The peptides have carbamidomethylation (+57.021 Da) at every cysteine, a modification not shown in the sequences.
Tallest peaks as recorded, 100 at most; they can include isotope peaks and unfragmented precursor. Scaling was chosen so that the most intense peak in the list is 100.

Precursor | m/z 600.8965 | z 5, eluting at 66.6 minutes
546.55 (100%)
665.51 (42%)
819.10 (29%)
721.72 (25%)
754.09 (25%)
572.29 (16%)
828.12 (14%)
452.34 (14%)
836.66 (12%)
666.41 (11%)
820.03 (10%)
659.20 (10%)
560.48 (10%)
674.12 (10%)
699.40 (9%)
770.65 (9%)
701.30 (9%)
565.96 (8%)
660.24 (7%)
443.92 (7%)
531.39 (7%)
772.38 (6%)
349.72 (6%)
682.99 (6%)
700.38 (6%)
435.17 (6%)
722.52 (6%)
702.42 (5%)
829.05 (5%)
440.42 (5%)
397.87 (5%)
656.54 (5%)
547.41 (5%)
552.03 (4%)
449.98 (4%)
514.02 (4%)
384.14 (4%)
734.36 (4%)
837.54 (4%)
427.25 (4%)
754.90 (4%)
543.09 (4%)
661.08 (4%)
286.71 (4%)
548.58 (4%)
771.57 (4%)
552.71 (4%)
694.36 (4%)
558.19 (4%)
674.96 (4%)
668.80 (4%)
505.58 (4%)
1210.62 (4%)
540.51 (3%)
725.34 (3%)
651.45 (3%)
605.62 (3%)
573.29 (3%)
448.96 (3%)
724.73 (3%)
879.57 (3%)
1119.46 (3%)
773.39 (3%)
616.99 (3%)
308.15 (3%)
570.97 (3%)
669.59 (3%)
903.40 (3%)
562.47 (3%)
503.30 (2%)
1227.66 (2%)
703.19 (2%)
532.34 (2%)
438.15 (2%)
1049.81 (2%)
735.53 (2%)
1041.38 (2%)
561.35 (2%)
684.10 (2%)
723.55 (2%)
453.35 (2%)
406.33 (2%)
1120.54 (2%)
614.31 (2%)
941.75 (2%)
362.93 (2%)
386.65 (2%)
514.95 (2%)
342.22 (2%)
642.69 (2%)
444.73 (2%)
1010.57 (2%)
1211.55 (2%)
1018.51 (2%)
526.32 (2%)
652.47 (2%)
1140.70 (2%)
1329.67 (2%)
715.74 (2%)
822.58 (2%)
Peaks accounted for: nothing assigned
Peptide candidates: no confident match

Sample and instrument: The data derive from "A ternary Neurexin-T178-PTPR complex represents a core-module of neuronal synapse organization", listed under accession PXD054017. The study covers Mus musculus and Rattus norvegicus. Sample conditions: material: brain membrane fraction; treatment: affinity purification with anti-PTPRS; method: Orbitrap Elite, CID top10. enzyme=trypsin. Fragmented by CID. The fragment scans are low resolution (about ±0.5 m/z).